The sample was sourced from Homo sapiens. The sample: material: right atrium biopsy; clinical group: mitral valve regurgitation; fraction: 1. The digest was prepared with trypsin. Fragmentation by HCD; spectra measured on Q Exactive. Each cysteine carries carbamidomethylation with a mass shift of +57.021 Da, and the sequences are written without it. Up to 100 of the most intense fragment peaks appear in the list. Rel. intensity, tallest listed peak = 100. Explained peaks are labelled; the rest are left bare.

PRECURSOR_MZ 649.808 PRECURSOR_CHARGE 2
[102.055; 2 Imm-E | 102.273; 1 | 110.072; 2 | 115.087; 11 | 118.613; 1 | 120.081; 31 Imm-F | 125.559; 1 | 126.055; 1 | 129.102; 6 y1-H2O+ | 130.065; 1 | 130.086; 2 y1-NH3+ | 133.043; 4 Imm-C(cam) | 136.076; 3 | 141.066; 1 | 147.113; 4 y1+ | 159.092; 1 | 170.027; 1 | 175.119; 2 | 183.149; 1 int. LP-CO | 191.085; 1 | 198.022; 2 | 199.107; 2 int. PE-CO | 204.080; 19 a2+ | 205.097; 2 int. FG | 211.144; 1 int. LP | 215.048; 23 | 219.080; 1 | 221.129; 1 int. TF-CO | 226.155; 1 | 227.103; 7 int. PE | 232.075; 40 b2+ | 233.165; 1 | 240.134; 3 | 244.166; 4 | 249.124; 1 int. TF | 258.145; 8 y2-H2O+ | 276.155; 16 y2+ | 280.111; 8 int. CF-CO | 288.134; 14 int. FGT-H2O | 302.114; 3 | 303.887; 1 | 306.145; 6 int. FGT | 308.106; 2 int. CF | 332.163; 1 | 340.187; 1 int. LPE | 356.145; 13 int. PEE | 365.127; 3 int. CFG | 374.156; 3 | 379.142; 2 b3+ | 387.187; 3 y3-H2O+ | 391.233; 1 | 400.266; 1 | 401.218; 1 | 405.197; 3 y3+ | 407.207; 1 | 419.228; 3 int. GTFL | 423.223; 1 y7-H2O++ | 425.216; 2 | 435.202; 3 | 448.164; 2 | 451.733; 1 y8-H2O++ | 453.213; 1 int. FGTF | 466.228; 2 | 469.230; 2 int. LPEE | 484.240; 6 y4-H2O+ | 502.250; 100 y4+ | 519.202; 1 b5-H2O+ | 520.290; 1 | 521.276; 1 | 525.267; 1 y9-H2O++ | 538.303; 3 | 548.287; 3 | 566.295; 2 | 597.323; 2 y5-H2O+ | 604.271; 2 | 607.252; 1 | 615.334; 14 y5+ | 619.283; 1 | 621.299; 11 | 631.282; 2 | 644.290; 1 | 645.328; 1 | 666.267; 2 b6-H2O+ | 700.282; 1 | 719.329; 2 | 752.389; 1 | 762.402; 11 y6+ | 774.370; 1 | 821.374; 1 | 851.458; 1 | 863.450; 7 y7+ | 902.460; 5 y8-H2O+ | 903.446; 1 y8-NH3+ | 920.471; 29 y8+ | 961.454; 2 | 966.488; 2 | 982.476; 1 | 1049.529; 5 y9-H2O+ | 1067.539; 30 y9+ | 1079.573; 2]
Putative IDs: {"ACFGTFLPEEK": 0.99}
Modified residues: only the fixed ones
Bonds covered: 9 of 10
Protein's organism: Homo sapiens
Measured neutral mass: 1297.601 Da
Order not shown by the fragments: A1-C2